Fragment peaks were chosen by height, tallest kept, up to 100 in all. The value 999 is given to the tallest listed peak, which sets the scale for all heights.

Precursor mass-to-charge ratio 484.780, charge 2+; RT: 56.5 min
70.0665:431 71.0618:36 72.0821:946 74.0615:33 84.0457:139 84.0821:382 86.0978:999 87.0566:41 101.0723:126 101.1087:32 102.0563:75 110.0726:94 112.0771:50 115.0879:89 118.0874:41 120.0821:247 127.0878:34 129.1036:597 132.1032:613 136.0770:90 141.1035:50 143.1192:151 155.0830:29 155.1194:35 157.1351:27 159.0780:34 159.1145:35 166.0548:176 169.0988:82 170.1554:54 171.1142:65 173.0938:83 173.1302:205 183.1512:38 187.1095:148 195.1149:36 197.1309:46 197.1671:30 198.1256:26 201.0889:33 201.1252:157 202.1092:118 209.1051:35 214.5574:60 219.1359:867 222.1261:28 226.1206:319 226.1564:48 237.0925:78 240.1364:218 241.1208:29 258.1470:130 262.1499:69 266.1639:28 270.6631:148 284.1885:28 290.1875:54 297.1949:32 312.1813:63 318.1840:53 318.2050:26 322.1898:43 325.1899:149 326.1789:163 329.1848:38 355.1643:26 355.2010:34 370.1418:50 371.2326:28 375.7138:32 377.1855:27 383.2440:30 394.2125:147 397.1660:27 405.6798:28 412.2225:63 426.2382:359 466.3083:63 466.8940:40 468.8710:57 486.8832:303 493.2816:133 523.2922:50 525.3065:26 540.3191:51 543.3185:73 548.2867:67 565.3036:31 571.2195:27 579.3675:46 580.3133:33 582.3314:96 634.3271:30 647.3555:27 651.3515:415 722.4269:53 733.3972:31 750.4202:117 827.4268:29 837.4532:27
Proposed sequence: KEPAPQVSL (confidence 0.99)
Monoisotopic mass: 967.5338 Da | Bonds covered: 7 of 8 | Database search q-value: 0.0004 | Protein match: Helicase ARIP4 (RAD54L2, Q9Y4B4) | Measured neutral mass: 967.545 Da | Order not fixed by the main ion series: K1-E2
Matched peaks: 70.07 -> immonium P; 72.08 -> immonium V; 84.05 -> immonium E-H2O; 84.08 -> immonium K-NH3; 86.10 -> immonium L/I; 101.07 -> immonium Q; 101.11 -> a1; 102.06 -> immonium E; 132.10 -> y1; 141.10 -> internal PA-CO; 159.11 -> internal VS-CO; 169.10 -> internal PA; 187.11 -> internal VS; 198.13 -> internal PQ-CO; 201.13 -> y2-H2O; 219.14 -> y2; 226.12 -> internal PQ; 240.14 -> b2-H2O; 241.12 -> b2-NH3; 258.15 -> b2; 262.15 -> b5²⁺; 318.21 -> y3; 325.19 -> internal PQV; 326.18 -> b6²⁺; 355.20 -> b3; 375.71 -> b7²⁺; 394.21 -> internal PAPQ; 412.22 -> internal PQVS; 426.24 -> b4; 493.28 -> internal PAPQV; 523.29 -> b5; 525.31 -> y5-H2O; 543.32 -> y5; 580.31 -> internal PAPQVS; 634.33 -> b6-NH3; 651.35 -> b6; 722.43 -> a7; 733.40 -> b7-NH3; 750.42 -> b7; 837.45 -> b8

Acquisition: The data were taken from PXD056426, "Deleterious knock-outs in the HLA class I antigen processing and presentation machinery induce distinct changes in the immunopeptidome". The sample was taken from Homo sapiens. HLA-I complexes immunoprecipitated with cross-linked W6/32 antibody from 10^8 cells, C18 desalting, iRT spike-in; Easy-nLC 1200 with 450 mm C18 column, 120 min gradient, Q Exactive HF-X, DDA Top20 and DIA. The sample: strain: HAP1; material: cultured cells; extract: HLA class I immunopeptides (W6/32 immunoprecipitation). Digestion: none; peptides measured without protease treatment. Dissociation method: HCD.